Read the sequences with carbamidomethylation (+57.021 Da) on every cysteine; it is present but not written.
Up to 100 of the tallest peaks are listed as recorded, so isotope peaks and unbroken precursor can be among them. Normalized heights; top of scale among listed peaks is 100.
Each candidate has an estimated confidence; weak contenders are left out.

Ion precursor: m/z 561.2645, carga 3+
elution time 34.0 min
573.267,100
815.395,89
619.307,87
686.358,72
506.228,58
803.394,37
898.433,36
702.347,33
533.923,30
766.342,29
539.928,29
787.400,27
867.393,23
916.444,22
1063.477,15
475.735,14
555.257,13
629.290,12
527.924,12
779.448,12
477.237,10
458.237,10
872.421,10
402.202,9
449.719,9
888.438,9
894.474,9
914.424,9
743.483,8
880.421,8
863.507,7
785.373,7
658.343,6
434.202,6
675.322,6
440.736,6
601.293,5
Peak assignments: y7-CH4SO++ 402.202, y7++ 434.202, b8-H2O++ 449.719, b4 458.237, y4 506.228, precursor-CH4SO+++ 539.928, y9++ 555.257, b5 573.267, y5-H2O 601.293, y5 619.307, b6 686.358, y6-CH4SO 702.347, y6 766.342, a7 787.400, y7-CH4SO 803.394, b7 815.395, y7 867.393, b8-H2O 898.433, b8 916.444, b9 1063.477
Proposed peptide: DRVSDLETM[+15.9949]LDESR
Confidence: 0.99
PTMs: oxidation on M9; Monoisotopic mass: 1680.7625 Da; Error: +5.5 ppm; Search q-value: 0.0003; Order not shown by the fragments: D1-S4, D11-R14

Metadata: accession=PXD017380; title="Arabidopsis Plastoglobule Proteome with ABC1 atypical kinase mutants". Sample: Arabidopsis thaliana. Recorded for this sample: strain: Col-0; time: 2.5 weeks growth; medium: soil, 16 hour photoperiod. Proteolysis was carried out with trypsin. The mass spectrometer was Q Exactive.